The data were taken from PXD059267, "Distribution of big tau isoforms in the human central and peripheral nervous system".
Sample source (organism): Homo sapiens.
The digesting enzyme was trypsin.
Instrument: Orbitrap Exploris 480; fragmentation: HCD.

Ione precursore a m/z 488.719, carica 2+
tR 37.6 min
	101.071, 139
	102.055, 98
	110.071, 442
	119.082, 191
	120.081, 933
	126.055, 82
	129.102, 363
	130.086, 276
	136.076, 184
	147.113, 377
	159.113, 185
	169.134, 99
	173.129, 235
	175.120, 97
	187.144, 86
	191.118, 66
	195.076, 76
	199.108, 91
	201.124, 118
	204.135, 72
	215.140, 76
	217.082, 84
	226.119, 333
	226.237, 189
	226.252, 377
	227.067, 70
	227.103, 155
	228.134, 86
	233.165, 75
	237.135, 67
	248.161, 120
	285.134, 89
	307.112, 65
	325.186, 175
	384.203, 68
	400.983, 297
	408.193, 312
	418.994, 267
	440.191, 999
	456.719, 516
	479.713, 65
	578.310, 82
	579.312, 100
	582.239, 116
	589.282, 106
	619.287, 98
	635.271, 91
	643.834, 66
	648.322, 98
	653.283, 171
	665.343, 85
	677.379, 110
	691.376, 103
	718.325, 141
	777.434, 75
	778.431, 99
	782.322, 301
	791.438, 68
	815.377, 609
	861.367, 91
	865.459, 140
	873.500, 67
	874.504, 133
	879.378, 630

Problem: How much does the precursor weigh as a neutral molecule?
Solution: The expression (m/z − 1.00728) × 2 evaluates to 975.423 Da.

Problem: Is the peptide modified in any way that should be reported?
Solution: Yes, this peptide carries oxidation on M6.

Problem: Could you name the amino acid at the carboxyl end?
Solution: It is lysine (K).

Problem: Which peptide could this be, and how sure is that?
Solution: PPEEEM[Oxidation]TK 0.99

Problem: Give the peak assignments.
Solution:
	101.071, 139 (?)
	102.055, 98 (immonium E)
	110.071, 442 (?)
	119.082, 191 (?)
	120.081, 933 (?)
	126.055, 82 (?)
	129.102, 363 (y1-H2O)
	130.086, 276 (y1-NH3)
	136.076, 184 (?)
	147.113, 377 (y1)
	159.113, 185 (?)
	169.134, 99 (?)
	173.129, 235 (?)
	175.120, 97 (?)
	187.144, 86 (?)
	191.118, 66 (?)
	195.076, 76 (?)
	199.108, 91 (?)
	201.124, 118 (?)
	204.135, 72 (?)
	215.140, 76 (?)
	217.082, 84 (?)
	226.119, 333 (?)
	226.237, 189 (?)
	226.252, 377 (?)
	227.067, 70 (?)
	227.103, 155 (?)
	228.134, 86 (?)
	233.165, 75 (?)
	237.135, 67 (?)
	248.161, 120 (y2)
	285.134, 89 (?)
	307.112, 65 (?)
	325.186, 175 (?)
	384.203, 68 (?)
	400.983, 297 (?)
	408.193, 312 (y7-CH4SO 2+)
	418.994, 267 (?)
	440.191, 999 (y7 2+)
	456.719, 516 (p-CH4SO 2+)
	479.713, 65 (p-H2O 2+)
	578.310, 82 (?)
	579.312, 100 (?)
	582.239, 116 (b5)
	589.282, 106 (y5-CH4SO)
	619.287, 98 (?)
	635.271, 91 (y5-H2O)
	643.834, 66 (?)
	648.322, 98 (?)
	653.283, 171 (y5)
	665.343, 85 (?)
	677.379, 110 (?)
	691.376, 103 (?)
	718.325, 141 (y6-CH4SO)
	777.434, 75 (?)
	778.431, 99 (?)
	782.322, 301 (y6)
	791.438, 68 (?)
	815.377, 609 (y7-CH4SO)
	861.367, 91 (y7-H2O)
	865.459, 140 (?)
	873.500, 67 (?)
	874.504, 133 (?)
	879.378, 630 (y7)